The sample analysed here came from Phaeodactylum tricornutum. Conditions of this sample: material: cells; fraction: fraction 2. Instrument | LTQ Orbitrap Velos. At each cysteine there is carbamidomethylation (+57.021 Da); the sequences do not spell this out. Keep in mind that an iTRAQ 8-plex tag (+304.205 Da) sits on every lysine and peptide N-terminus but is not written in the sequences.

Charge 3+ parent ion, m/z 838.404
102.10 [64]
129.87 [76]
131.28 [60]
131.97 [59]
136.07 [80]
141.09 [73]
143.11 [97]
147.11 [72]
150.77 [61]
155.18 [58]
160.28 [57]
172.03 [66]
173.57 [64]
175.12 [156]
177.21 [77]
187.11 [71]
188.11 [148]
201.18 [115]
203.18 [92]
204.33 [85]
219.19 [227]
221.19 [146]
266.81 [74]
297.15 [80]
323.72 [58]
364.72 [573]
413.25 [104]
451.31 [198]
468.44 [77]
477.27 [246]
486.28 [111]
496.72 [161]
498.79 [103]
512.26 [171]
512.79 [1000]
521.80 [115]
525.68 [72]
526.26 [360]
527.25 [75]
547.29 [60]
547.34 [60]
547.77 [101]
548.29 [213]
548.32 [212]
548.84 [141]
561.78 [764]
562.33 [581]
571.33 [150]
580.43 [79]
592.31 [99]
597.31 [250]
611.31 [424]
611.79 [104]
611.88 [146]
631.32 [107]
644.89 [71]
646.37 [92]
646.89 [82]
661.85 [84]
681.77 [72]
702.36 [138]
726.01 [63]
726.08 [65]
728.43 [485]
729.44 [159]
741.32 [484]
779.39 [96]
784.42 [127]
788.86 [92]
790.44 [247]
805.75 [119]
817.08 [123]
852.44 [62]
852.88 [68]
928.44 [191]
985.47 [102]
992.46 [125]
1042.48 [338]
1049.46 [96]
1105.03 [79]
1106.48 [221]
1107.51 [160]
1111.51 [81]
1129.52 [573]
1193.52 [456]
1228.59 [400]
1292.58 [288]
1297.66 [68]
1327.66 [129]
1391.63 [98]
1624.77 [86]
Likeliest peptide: RTPS[+79.9663]PQAVVSGGPEAM[+15.9949]GSTQR, 95%
Mods: phosphorylation on S4 and oxidation on M16
Elemental formula: C93[13C]7H170N32[15N]O38PS
Calculated mass: 2512.2048 Da
Matched intensity: 54%
Bond coverage: 8 of 20
Neutral mass: 2512.190 Da
Residues the ladder does not order: R1-Q6, P13-Q20
Identified fragments: 175.12 [y1+], 187.11 [int(VS)], 297.15 [int(PQA)], 364.72 [b4-H3PO4++], 413.25 [b5-H3PO4++], 477.27 [b6-H3PO4++], 496.72 [y9++], 512.79 [b7-H3PO4++], 526.26 [b6++], 561.78 [b7++], 562.33 [b8-H3PO4++], 611.31 [b8++], 728.43 [b4-H3PO4+], 729.44 [b4-H3PO4+ isotope], 805.75 [parent-H3PO4+++], 817.08 [parent-CH4SO+++], 928.44 [y9-CH4SO+], 985.47 [y10-CH4SO+], 1042.48 [y11-CH4SO+], 1049.46 [y10+], 1106.48 [y11+], 1129.52 [y12-CH4SO+], 1193.52 [y12+], 1228.59 [y13-CH4SO+], 1292.58 [y13+], 1327.66 [y14-CH4SO+], 1391.63 [y14+]